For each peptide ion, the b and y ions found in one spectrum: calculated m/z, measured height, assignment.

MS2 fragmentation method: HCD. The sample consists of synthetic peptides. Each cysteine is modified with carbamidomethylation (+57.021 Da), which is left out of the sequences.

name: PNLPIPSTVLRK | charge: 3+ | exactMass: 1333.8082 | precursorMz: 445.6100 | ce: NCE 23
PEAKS
147.113 [20](y1) 212.103 [360](b2) 258.187 [30](y4++) 303.214 [20](y2)
308.711 [50](y5++) 325.187 [400](b3) 400.753 [999](y7++) 416.298 [120](y3)
422.240 [260](b4) 457.295 [30](y8++) 505.821 [609](y9++) 515.366 [90](y4)
535.324 [440](b5) 562.364 [370](y10++) 594.859 [10](b11++) 616.414 [160](y5)
619.385 [210](y11++) 703.446 [190](y6) 719.409 [10](b7) 800.499 [420](y7)
820.456 [20](b8) 1010.636 [40](y9)

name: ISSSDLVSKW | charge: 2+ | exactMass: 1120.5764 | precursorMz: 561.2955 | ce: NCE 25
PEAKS
201.123 [599](b2) 205.097 [999](y1) 333.192 [100](y2) 420.224 [333](y3)
459.251 [33](b9++) 461.237 [67](y8++) 490.214 [100](b5) 504.753 [100](y9++)
519.293 [233](y4) 603.298 [67](b6) 632.377 [133](y5) 702.367 [100](b7)
747.404 [166](y6) 789.399 [67](b8) 834.436 [200](y7) 917.494 [333](b9)
921.468 [932](y8) 1008.500 [932](y9)

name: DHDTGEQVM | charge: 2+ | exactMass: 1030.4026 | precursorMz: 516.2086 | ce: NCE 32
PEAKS
150.058 [559](y1) 249.127 [200](y2) 253.093 [160](b2) 328.120 [100](b6++)
368.120 [130](b3) 392.149 [20](b7++) 469.168 [190](b4) 526.189 [200](b5)
655.232 [639](b6) 783.290 [999](b7) 882.359 [140](b8)

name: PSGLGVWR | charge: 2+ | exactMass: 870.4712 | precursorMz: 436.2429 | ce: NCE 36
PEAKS
175.119 [230](y1) 185.092 [90](b2) 242.114 [100](b3) 361.198 [70](y2)
460.267 [20](y3) 517.288 [270](y4) 630.372 [70](y5) 687.394 [430](y6)
774.426 [999](y7)

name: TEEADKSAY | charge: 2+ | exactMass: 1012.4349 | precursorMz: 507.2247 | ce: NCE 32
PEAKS
182.081 [470](y1) 231.098 [999](b2) 360.140 [130](b3) 468.245 [130](y4)
583.272 [250](y5) 654.309 [430](y6) 761.331 [70](b7) 783.352 [749](y7)
832.368 [100](b8) 912.395 [90](y8)

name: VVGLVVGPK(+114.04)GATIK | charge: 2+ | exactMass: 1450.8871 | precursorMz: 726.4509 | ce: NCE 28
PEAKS
147.113 [100](y1) 199.144 [140](b2) 256.166 [290](b3) 260.197 [20](y2)
369.250 [589](b4) 443.261 [70](y8++) 468.318 [440](b5) 489.303 [70](y5)
492.795 [120](y9++) 542.330 [110](y10++) 567.386 [100](b6) 598.872 [30](y11++)
627.382 [180](y12++) 676.917 [50](y13++) 828.494 [330](y7) 885.515 [999](y8)
984.584 [819](y9) 1083.652 [440](y10) 1253.758 [160](y12)

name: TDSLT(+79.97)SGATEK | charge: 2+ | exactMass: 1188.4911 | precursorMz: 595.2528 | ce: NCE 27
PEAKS
147.113 [290](y1) 217.082 [999](b2) 276.155 [70](y2) 304.114 [390](b3)
377.203 [140](y3) 417.198 [140](b4) 443.700 [60](y8++) 448.240 [60](y4)
487.216 [330](y9++) 505.262 [480](y5) 544.729 [70](y10++) 592.294 [539](y6)
773.308 [430](y7) 886.392 [160](y8) 973.424 [859](y9) 1088.451 [80](y10)

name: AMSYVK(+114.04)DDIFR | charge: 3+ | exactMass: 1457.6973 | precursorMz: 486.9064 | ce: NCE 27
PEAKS
175.119 [200](y1) 203.085 [370](b2) 290.117 [90](b3) 322.187 [350](y2)
435.271 [290](y3) 453.180 [10](b4) 454.235 [430](y6++) 503.769 [999](y7++)
550.298 [290](y4) 552.249 [20](b5) 585.301 [320](y8++) 628.817 [839](y9++)
665.325 [829](y5) 694.337 [120](y10++) 907.463 [649](y6) 1006.532 [330](y7)
1024.440 [20](b8) 1169.595 [10](y8)

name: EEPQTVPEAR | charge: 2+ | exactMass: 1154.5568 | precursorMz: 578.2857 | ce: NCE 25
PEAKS
246.156 [30](y2) 259.092 [40](b2) 449.243 [999](y8++) 472.251 [260](y4)
571.320 [40](y5) 672.367 [100](y6) 684.320 [10](b6) 800.426 [20](y7)
897.479 [100](y8)